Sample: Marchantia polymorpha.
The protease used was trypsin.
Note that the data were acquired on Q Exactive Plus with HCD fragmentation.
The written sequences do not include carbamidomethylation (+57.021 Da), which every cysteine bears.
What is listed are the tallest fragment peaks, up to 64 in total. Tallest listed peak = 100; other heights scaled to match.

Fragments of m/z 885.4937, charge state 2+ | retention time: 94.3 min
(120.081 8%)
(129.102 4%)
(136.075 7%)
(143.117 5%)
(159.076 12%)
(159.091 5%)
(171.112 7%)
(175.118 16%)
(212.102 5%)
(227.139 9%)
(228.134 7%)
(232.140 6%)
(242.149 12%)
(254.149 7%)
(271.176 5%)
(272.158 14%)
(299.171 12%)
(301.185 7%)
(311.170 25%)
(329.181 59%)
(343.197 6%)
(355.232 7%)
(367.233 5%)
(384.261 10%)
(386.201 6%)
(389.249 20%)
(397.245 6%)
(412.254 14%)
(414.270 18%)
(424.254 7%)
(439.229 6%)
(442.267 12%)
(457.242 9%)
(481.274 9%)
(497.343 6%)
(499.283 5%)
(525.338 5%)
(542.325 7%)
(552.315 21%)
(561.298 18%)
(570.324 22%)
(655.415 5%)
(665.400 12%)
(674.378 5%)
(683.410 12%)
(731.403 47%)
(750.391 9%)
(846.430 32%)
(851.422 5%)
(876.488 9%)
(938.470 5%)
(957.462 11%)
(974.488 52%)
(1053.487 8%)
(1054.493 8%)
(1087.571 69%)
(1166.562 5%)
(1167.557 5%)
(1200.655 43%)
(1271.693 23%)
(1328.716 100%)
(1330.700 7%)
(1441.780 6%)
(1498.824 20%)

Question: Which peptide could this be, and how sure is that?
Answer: SAIGIGALLQDGLGDTIR
Confidence: near certain

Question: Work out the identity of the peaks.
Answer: y1 = 175.118, y3 = 389.249, y5 = 561.298, y6 = 674.378, y7 = 731.403, y8 = 846.430, y9 = 974.488, y10 = 1087.571, y11 = 1200.655, y12 = 1271.693, y13 = 1328.716, y15 = 1498.824, b2 = 159.076, b3 = 272.158, b4 = 329.181, b5 = 442.267, b6 = 499.283, b7 = 570.324, b8 = 683.410, y2-NH3 = 271.176, y9-NH3 = 957.462, b3-H2O = 254.149, b4-H2O = 311.170, b5-H2O = 424.254, b6-H2O = 481.274, b7-H2O = 552.315, b8-H2O = 665.400, a4 = 301.185, a5 = 414.270, a7 = 542.325, a8 = 655.415, precursor-H2O++ = 876.488, IG-CO internal = 143.117, IG internal = 171.112, GIG internal = 228.134, LQ internal = 242.149, GIGA internal = 299.171, LLQ internal = 355.232
Probably co-isolated: GTAILGGLNYASAAGGILDSTGANYIGR, 3+, precursor 885.13. Ions: y2 = 232.140, b4 = 343.197, y7 = 750.391, y9 = 938.470, y10 = 1053.487